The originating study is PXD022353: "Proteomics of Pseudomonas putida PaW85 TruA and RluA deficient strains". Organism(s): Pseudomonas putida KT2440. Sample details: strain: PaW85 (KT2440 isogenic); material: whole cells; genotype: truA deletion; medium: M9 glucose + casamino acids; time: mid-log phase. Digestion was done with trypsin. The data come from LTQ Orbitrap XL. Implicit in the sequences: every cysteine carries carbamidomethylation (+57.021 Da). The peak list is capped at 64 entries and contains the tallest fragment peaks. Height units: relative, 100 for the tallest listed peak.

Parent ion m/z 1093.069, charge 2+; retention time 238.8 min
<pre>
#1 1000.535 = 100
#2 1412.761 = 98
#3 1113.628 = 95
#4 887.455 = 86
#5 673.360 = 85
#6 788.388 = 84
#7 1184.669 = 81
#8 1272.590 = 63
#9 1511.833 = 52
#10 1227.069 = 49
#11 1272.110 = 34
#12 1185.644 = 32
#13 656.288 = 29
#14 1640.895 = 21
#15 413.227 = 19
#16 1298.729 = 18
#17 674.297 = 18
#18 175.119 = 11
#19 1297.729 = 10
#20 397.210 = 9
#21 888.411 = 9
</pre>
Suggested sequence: VGTTGEEVDLALLVDGLQAER
Probability correct: 99%
Not ruled out: none
Modifications: none
Calculated mass: 2184.1274 Da
Cleavages seen: 11 of 20
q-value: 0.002
Measured neutral mass: 2184.123 Da
Stretches of unproven order: V1-E6, G16-E20
Matched peaks: y1 = 175.119; b7-H2O = 656.288; y6 = 673.360; b7 = 674.297; y7 = 788.388; y8 = 887.455; b9 = 888.411; y9 = 1000.535; y10 = 1113.628; y11 = 1184.669; y12 = 1297.729; y13 = 1412.761; y14 = 1511.833; y15 = 1640.895